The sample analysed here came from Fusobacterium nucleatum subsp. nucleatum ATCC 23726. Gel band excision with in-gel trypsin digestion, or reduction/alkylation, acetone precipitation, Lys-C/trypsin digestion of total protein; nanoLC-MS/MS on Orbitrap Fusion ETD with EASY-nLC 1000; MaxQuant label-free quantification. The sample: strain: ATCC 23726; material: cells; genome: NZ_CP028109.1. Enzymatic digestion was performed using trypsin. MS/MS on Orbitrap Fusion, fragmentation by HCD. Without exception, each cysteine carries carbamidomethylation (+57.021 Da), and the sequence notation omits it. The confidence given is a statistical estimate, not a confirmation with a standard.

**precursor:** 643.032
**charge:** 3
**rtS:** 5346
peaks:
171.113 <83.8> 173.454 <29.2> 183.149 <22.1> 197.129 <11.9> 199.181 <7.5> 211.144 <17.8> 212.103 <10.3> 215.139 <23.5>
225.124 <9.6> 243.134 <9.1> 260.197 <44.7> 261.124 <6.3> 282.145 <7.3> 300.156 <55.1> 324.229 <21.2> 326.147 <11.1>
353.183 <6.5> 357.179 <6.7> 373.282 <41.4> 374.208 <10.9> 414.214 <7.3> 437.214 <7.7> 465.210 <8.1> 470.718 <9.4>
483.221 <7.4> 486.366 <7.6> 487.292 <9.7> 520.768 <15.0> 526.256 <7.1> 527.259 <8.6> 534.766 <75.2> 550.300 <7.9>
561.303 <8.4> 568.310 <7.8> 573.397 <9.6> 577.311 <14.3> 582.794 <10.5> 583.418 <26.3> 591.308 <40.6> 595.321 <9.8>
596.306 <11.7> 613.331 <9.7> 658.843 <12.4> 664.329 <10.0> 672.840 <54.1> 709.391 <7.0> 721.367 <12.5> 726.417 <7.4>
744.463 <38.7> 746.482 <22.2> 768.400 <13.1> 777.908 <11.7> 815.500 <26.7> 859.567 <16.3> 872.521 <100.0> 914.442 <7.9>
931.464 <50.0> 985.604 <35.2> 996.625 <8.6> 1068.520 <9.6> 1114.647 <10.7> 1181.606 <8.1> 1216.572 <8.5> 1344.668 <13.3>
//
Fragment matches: 260.20 y2 +LK; 373.28 y3 +L; 486.37 y4 +I; 583.42 y5 +P; 746.48 y6 +Y; 859.57 y7 +L; 996.63 y8 +H; 768.40 b7; 931.46 b8 +Y; 1068.52 b9 +H; 534.77 b9²⁺; 1181.61 b10 +L; 591.31 b10²⁺; 1344.67 b11 +Y; 672.84 b11²⁺; 721.37 b12²⁺ +P; 777.91 b13²⁺ +I; 437.21 b4-NH3; 550.30 b5-NH3; 914.44 b8-NH3; 526.26 b9-NH3²⁺; 582.79 b10-NH3²⁺; 183.15 int PI-CO; 211.14 int PI; 212.10 int PN; 261.12 int YP; 324.23 int PIL; 326.15 int PNN; 374.21 int LYP; 414.21 int YHL; 487.29 int LYPI
Likeliest peptide: KPNNLNSYHLYPILLK
Reliability: 0.99
Elemental formula: C91H143N23O23
Calculated mass: 1926.0727 Da
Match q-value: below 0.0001
From protein: UDP-4-keto-6-deoxy-N-acetylglucosamine 4-aminotransferase (pseC, D5RFF7)
Location: 302-317
Taxon: Fusobacterium nucleatum
Order taken from the database: K1-S7, L15-K16